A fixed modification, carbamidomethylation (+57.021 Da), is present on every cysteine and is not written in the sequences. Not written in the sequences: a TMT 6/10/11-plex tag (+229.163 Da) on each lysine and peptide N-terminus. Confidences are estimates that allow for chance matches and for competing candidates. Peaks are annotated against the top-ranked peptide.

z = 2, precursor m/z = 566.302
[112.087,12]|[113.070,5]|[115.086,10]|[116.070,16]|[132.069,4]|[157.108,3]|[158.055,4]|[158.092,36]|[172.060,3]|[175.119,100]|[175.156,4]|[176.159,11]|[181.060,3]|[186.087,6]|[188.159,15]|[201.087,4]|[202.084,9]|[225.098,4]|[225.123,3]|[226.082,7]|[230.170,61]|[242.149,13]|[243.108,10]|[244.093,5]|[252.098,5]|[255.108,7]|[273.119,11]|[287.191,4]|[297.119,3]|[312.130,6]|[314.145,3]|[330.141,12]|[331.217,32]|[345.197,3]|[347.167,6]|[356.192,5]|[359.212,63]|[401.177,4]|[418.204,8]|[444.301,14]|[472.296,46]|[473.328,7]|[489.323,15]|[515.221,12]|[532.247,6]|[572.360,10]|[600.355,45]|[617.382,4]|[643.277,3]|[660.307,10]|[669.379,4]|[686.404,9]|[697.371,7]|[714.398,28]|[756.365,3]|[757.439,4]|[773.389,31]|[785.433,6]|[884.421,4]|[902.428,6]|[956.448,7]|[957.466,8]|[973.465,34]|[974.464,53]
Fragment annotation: 175.119 [y1 +R], 347.167 [y3 +GD], 418.204 [y4 +A], 532.247 [y5 +N], 660.307 [y6 +Q], 773.389 [y7 +L], 359.212 [b1 +E], 472.296 [b2 +L], 600.355 [b3 +Q], 714.398 [b4 +N], 785.433 [b5 +A], 157.108 [y1-H2O], 158.092 [y1-NH3], 273.119 [y2-NH3], 330.141 [y3-NH3], 401.177 [y4-NH3], 515.221 [y5-NH3], 643.277 [y6-NH3], 756.365 [y7-NH3], 697.371 [b4-NH3], 331.217 [a1], 444.301 [a2], 572.360 [a3], 686.404 [a4], 757.439 [a5], 186.087 [internal-NA], 242.149 [internal-LQ], 243.108 [internal-QN], 244.093 [internal-AGD], 314.145 [internal-QNA], 356.192 [internal-LQN], 112.087 [immonium R-NH3], 230.170 [intact tag]
Candidate: ELQNAGDR
Reliability: 99%
Mods: only the fixed ones; Formula: C43[13C]4H79N14[15N]O17; Calculated monoisotopic mass: 1130.5883 Da; Share of listed intensity explained: 70%; Cleavages seen: 6 of 7; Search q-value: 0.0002; Neutral mass: 1130.589 Da

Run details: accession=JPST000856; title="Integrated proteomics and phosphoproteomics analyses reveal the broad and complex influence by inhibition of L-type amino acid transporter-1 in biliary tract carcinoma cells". The biological material was derived from Homo sapiens. Cleaved with trypsin. Data were collected on Q Exactive.